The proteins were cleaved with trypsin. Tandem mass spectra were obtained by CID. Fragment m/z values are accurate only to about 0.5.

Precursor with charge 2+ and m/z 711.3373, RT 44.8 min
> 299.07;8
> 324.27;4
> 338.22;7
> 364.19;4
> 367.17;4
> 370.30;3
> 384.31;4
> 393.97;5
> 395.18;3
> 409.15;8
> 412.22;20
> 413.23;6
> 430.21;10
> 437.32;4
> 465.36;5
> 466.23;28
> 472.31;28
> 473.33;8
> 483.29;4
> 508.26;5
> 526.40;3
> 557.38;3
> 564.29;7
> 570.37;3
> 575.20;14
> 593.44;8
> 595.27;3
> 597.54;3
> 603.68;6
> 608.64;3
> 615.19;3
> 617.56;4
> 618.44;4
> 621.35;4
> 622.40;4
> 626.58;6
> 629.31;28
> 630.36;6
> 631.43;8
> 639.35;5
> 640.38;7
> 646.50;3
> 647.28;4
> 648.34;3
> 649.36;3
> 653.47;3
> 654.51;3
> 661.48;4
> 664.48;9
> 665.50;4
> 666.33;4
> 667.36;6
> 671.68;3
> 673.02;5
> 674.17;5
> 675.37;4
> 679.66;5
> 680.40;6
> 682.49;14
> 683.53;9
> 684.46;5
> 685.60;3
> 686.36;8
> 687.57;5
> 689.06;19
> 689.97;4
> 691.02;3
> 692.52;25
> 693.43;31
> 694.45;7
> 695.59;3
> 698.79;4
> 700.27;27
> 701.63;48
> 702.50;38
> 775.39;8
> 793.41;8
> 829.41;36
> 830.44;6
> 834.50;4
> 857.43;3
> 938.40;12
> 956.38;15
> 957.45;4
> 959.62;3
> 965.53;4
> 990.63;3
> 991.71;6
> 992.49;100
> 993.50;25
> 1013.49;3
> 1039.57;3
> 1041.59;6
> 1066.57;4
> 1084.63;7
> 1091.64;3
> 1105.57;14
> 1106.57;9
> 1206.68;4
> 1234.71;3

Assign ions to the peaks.
299.07 [b4-H2O], 338.22 [y2], 409.15 [y3], 412.22 [b5-H2O], 430.21 [b5], 466.23 [y4], 575.20 [b6-H2O], 629.31 [y5], 630.36 [y5 isotope], 700.27 [y6], 775.39 [b8-H2O], 793.41 [b8], 829.41 [y7], 830.44 [y7 isotope], 938.40 [b9-H2O], 956.38 [b9], 957.45 [b9 isotope], 992.49 [y8], 993.50 [y8 isotope], 1013.49 [b10], 1066.57 [b11-H2O], 1084.63 [b11], 1105.57 [y9], 1106.57 [y9 isotope]

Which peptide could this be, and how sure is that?
SGATIYEAYGAYR
Chance of being right: 99%

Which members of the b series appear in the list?
b5, b8, b9, b10 and b11.